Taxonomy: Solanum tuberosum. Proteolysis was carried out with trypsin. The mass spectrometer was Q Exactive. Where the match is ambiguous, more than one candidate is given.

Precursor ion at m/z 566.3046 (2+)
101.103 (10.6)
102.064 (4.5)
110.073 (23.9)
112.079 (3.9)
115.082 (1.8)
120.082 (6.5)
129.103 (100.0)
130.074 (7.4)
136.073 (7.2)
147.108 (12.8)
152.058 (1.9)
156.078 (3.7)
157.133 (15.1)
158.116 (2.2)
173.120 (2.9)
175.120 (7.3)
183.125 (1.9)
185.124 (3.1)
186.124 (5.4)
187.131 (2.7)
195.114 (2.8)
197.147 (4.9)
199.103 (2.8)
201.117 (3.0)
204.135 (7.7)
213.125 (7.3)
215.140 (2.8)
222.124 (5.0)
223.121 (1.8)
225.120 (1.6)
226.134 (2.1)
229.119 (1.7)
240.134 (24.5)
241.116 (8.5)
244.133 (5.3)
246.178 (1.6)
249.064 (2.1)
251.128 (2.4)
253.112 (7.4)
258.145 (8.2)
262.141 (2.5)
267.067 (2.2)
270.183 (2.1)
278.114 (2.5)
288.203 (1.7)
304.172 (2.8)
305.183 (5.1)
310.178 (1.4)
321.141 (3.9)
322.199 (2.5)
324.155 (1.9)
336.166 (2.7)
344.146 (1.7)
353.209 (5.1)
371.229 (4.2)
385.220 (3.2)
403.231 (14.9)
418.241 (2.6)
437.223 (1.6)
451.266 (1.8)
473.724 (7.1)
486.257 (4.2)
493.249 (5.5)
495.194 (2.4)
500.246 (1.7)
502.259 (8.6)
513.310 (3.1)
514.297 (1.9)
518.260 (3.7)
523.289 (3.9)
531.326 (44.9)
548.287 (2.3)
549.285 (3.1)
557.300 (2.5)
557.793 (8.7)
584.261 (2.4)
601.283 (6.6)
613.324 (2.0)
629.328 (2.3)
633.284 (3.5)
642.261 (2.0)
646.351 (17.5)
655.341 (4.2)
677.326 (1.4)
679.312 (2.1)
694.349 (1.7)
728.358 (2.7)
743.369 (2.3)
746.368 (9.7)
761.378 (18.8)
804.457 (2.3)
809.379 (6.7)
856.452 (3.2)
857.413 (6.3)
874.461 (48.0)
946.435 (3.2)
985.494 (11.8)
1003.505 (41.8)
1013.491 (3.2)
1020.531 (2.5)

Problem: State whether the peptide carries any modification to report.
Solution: No, none.

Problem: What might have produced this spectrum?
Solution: KELDDLRDK (confidence 0.99)

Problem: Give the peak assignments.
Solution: 129.103 (y(1)-H2O), 229.119 (LD internal), 240.134 (b(2)-H2O), 241.116 (b(2)-NH3), 244.133 (y(2)-H2O), 258.145 (b(2)), 262.141 (y(2)), 344.146 (LDD internal), 371.229 (b(3)), 385.220 (DLR internal), 418.241 (y(3)), 486.257 (b(4)), 493.249 (b(8)²⁺), 500.246 (DDLR internal), 502.259 (y(8)²⁺), 513.310 (y(4)-H2O), 514.297 (y(4)-NH3), 531.326 (y(4)), 557.300 (p-H2O²⁺), 557.793 (p-NH3²⁺), 584.261 (b(5)-NH3), 601.283 (b(5)), 629.328 (y(5)-NH3), 646.351 (y(5)), 743.369 (y(6)-H2O), 761.378 (y(6)), 856.452 (y(7)-H2O), 874.461 (y(7)), 985.494 (b(8)), 1003.505 (y(8))